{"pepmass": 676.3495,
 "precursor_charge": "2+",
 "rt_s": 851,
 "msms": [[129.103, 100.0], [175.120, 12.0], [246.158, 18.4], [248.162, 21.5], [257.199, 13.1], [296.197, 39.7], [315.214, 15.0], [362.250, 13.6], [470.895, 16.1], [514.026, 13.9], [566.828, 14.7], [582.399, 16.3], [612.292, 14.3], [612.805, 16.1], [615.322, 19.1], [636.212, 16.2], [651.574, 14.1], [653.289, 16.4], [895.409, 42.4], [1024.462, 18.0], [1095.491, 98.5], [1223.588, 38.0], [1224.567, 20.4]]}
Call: KKAEIEDYEAR
Confidence in the match: 0.99
Could also be: -
Elemental formula: C58H94N16O21
Explained intensity: 45%
Bonds covered: 7 of 10
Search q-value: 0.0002
Precursor neutral mass: 1350.684 Da
Stretches of unproven order: I5-E6, D7-E9
Peaks accounted for: [(1095.491, "y(9)"), (895.409, "y(7)"), (1223.588, "y(10)"), (246.158, "y(2)"), (1024.462, "y(8)"), (653.289, "y(5)"), (612.292, "y(10) 2+"), (257.199, "b(2)"), (175.120, "y(1)")]

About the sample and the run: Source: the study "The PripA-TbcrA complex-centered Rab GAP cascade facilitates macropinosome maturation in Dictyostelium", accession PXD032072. Species sampled: Dictyostelium discoideum. Proteins were proteolysed with trypsin. MS instrument: Q Exactive | fragmentation: HCD.